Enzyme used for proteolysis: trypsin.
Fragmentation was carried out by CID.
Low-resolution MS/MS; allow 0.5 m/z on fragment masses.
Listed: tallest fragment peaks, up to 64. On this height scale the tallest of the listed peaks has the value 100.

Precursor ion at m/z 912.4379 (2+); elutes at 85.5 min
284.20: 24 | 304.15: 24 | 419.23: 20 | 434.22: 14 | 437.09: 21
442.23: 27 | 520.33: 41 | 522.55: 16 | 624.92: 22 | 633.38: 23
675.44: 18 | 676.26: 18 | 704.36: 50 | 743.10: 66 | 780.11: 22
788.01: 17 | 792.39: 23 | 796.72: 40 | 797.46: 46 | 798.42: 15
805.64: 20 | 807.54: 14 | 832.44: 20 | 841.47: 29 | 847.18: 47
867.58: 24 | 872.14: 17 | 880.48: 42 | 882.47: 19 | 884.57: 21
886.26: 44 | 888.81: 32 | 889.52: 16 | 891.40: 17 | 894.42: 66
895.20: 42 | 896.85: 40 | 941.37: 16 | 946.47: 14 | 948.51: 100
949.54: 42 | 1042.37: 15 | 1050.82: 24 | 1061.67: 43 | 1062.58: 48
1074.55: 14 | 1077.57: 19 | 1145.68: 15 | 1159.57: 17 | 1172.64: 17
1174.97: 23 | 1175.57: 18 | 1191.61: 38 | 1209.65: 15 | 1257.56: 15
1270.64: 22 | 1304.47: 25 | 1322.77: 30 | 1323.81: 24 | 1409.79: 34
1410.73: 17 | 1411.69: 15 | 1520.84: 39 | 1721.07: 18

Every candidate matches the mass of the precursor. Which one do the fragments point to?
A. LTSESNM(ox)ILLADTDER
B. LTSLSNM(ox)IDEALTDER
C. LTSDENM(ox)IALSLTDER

Pick B, LTSLSNM(ox)IDEALTDER. b and y ions matched to peaks: 6 for A, 13 for B and 10 for C.

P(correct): 99%
Interpreted peaks: [(284.20, "b3-H2O+"), (304.15, "y2+"), (419.23, "y3+"), (520.33, "y4+"), (522.55, "y9-H2O++"), (633.38, "y5+"), (704.36, "y6+"), (805.64, "y14++"), (948.51, "y8+"), (949.54, "y8+ isotope"), (1061.67, "y9+"), (1191.61, "b11+"), (1322.77, "y11+"), (1323.81, "y11+ isotope"), (1409.79, "y12+"), (1410.73, "y12+ isotope"), (1520.84, "b14+")]